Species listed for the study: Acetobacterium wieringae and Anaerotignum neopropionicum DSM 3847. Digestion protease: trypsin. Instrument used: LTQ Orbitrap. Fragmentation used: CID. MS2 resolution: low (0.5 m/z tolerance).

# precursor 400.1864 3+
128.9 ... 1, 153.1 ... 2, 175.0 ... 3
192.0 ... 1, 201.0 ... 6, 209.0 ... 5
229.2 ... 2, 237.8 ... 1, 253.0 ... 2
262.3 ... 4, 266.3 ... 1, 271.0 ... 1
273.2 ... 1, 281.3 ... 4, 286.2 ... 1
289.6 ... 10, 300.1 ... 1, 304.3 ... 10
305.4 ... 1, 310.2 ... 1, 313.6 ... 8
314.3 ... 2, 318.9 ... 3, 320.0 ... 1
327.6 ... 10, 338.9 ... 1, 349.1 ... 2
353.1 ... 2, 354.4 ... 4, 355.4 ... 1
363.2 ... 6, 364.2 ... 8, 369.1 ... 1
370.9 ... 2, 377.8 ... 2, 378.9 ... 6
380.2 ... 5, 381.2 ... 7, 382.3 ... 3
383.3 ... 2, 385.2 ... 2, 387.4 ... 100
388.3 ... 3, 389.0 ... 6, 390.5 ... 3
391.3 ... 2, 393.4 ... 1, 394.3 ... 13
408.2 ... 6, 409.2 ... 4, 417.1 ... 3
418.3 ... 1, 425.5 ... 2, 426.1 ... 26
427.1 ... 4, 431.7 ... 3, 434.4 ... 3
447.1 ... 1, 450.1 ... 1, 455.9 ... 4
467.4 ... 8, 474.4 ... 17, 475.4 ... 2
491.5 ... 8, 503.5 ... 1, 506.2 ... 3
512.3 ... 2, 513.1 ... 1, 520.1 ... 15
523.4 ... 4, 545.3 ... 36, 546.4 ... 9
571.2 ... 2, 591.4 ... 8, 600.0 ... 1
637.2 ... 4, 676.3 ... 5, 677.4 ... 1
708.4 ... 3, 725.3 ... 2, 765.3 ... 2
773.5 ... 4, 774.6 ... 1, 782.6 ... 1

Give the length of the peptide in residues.
11 residues long.

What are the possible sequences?
* C(cam)GAHPMAGIER (99%)

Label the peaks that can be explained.
262.3 [b5^2], 304.3 [y2 or y8^3], 327.6 [b6^2], 363.2 [b7^2], 387.4 [y7^2], 394.3 [precursor-H2O^3], 408.2 [b4-H2O], 426.1 [b4], 427.1 [b4 iso1], 455.9 [y8^2], 474.4 [y4], 475.4 [y4 iso1], 491.5 [y9^2], 520.1 [y10^2], 545.3 [y5], 546.4 [y5 iso1], 676.3 [y6], 677.4 [y6 iso1], 773.5 [y7], 774.6 [y7 iso1]

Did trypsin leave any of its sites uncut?
Missed cleavages: none.

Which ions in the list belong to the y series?
y4, y5, y6, y7, y8, y9 and y10.